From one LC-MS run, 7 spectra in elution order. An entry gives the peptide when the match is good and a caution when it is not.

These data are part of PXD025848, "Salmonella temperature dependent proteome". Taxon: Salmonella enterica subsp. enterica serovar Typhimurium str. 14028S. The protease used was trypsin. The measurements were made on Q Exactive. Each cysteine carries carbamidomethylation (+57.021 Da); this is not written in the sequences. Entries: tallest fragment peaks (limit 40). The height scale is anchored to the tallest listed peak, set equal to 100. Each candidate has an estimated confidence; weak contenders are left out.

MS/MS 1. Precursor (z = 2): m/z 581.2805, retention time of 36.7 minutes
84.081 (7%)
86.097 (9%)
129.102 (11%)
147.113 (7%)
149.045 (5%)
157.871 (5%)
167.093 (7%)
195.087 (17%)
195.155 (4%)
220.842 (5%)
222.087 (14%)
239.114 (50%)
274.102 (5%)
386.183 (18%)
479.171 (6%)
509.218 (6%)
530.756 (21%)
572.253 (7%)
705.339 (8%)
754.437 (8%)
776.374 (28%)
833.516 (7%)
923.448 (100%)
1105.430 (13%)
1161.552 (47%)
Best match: THFASGGELDK
Assignment confidence: 99%
Alternatives: none found
Error: +0.2 ppm | Cleavages seen: 5 of 10 | Precursor neutral mass: 1160.546 Da
Interpreted peaks: {"923.448": "y9", "239.114": "b2", "1161.552": "precursor", "776.374": "y8", "530.756": "y10^2", "386.183": "b3", "129.102": "y1-H2O", "86.097": "imm L/I", "705.339": "y7", "84.081": "imm K-NH3", "147.113": "y1"}

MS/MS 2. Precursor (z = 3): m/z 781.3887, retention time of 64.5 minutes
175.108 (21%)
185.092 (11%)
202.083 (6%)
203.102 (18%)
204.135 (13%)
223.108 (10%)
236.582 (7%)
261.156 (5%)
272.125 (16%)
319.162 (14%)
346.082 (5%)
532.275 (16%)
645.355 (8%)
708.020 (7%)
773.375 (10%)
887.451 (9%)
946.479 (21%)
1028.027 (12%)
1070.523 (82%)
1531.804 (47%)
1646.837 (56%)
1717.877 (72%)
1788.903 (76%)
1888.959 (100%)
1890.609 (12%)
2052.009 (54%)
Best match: TTTYTAADGTTKTAANQLGGVDGK
Assignment confidence: 90%
Alternatives: none found
Error: +1.9 ppm | Cleavages seen: 6 of 23 | Precursor neutral mass: 2341.144 Da
Interpreted peaks: {"1070.523": "y22^2", "175.108": "a2", "203.102": "b2", "532.275": "y6", "272.125": "internal GVD", "319.162": "y3", "204.135": "y2", "185.092": "b2-H2O", "887.451": "y9", "645.355": "y7"}

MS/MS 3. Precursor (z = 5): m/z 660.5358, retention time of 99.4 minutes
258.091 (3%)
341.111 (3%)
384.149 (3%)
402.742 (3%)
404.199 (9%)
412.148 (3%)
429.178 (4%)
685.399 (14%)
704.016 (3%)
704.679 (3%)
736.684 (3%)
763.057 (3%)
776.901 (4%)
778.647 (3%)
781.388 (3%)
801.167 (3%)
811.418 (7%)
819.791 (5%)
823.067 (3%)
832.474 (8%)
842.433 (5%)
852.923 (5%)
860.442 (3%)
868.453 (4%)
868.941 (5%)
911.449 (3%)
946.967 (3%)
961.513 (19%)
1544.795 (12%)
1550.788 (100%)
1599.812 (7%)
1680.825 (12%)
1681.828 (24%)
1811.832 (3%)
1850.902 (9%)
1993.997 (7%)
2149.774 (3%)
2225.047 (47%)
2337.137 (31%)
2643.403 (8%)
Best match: TSVRIGAFEIDDAELHGESPGERTLTIPCK
Assignment confidence: 90%
Alternatives: none found
Error: +3.8 ppm | Cleavages seen: 9 of 29 | Precursor neutral mass: 3297.643 Da
Interpreted peaks: {"2225.047": "y20", "1681.828": "y15", "961.513": "b9", "685.399": "b7", "1544.795": "y14", "404.199": "y3", "832.474": "b8", "1599.812": "b15-H2O", "868.941": "b16-H2O^2", "823.067": "b23^3", "704.016": "y19^3"}

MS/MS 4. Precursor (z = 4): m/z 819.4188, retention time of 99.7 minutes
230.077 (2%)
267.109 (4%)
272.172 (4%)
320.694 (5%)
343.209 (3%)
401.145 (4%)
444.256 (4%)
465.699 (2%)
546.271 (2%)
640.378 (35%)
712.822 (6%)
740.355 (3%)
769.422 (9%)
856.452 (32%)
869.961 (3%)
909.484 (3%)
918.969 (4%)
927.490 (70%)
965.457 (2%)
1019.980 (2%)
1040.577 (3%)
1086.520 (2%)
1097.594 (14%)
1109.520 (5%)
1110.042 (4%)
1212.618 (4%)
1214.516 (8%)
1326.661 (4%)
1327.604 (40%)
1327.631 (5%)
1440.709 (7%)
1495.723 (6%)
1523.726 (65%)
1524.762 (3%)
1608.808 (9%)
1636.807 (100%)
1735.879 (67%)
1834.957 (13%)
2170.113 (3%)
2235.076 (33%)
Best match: HEGPEGQGHLGDLPVLVVNNDGIASEPVTAPR
Assignment confidence: 99%
Alternatives: none found
Error: +2.5 ppm | Cleavages seen: 18 of 31 | Precursor neutral mass: 3273.646 Da
Interpreted peaks: {"1636.807": "b16", "927.490": "y9", "1735.879": "b17", "1523.726": "b15", "1327.604": "b13", "640.378": "y6", "2235.076": "b22", "856.452": "y8", "1097.594": "y11", "1834.957": "b18", "1608.808": "a16", "769.422": "y7", "1214.516": "b12", "1440.709": "y14", "1495.723": "a15", "1109.520": "b22-NH3^2", "320.694": "y6^2", "444.256": "y4", "272.172": "y2", "1212.618": "y12", "1326.661": "y13", "267.109": "b2", "401.145": "internal NNDG", "909.484": "y9-H2O", "1040.577": "y10", "343.209": "y3", "546.271": "b16^3", "230.077": "internal ND"}

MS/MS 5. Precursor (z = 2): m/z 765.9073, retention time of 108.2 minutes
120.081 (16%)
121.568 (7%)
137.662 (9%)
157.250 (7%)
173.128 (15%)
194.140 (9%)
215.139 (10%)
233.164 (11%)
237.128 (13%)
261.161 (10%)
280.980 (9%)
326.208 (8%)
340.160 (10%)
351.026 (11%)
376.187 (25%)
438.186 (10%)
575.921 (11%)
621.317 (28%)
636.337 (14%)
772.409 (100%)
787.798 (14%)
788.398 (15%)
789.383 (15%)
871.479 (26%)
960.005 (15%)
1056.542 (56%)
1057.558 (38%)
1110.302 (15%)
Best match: LFDVGQVPQSVWR
Assignment confidence: 90%
Alternatives: none found
Error: +0.6 ppm | Cleavages seen: 4 of 12 | Precursor neutral mass: 1529.800 Da
Interpreted peaks: {"772.409": "y6", "871.479": "y7", "376.187": "b3", "120.081": "imm F", "233.164": "a2", "261.161": "b2"}

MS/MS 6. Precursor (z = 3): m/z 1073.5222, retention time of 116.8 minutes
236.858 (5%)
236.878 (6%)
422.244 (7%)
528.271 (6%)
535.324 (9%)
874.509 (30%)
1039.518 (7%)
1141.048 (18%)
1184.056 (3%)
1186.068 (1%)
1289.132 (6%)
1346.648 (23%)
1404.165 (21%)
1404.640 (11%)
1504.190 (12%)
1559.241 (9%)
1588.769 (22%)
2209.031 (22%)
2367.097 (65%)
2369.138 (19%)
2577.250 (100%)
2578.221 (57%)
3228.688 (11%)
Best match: LVAEDNPISAMQVFDLRESMANGGGPACLR
Assignment confidence: 60%
Alternatives: none found
Precursor neutral mass: 3217.545 Da
Interpreted peaks: {"2577.250": "y24", "2367.097": "y22", "2209.031": "y20", "1588.769": "y15", "1039.518": "y19^2", "1289.132": "y24^2", "528.271": "b5", "1184.056": "y22^2"}

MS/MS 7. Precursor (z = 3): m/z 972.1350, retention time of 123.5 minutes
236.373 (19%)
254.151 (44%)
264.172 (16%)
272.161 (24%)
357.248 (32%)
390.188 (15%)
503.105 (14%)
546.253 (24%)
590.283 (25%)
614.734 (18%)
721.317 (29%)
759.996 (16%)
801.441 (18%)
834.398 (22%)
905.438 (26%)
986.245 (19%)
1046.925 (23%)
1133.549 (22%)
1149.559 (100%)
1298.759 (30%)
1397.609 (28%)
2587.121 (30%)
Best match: VTAIPSDFVTVASTESCPFAIMANEEK
Assignment confidence: 60%
Alternatives: none found
Precursor neutral mass: 2913.383 Da
Interpreted peaks: {"1149.559": "y10", "254.151": "b3-H2O", "721.317": "y6", "905.438": "y8", "590.283": "y5", "272.161": "b3", "546.253": "internal PSDFV", "834.398": "y7"}